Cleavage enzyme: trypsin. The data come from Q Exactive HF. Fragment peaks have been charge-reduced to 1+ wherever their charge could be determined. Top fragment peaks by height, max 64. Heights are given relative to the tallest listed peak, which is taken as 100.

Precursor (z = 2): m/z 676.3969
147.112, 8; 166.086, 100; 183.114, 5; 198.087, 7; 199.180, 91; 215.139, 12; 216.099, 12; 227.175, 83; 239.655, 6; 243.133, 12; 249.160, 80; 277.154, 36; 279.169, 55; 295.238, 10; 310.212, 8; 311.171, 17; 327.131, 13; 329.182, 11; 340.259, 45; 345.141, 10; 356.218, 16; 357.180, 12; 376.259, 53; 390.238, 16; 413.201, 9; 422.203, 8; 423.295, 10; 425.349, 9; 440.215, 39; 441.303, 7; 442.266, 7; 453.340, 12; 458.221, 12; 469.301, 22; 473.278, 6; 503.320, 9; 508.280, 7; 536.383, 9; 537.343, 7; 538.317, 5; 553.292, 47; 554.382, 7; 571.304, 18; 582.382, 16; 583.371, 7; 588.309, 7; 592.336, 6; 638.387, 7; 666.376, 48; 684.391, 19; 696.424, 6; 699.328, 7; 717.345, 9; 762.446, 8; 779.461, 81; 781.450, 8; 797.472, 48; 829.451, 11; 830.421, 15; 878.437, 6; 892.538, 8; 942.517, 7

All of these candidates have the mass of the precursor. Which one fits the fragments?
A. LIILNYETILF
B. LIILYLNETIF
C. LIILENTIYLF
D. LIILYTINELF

Choice C, LIILENTIYLF.

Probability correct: 99%
Annotated peaks: 166.086 -> y1 | 279.169 -> y2 | 227.175 -> b2 | 340.259 -> b3 | 453.340 -> b4 | 582.382 -> b5 | 696.424 -> b6 | 797.472 -> b7 | 779.461 -> b7-H2O | 892.538 -> b8-H2O | 199.180 -> a2 | 425.349 -> a4 | 198.087 -> int. NT-H2O | 215.139 -> int. TI | 216.099 -> int. NT | 243.133 -> int. LE | 249.160 -> int. IY-CO | 277.154 -> int. IY | 311.171 -> int. NTI-H2O | 327.131 -> int. ENT-H2O | 329.182 -> int. NTI | 345.141 -> int. ENT | 356.218 -> int. ILE | 390.238 -> int. IYL | 458.221 -> int. LENT | 469.301 -> int. IILE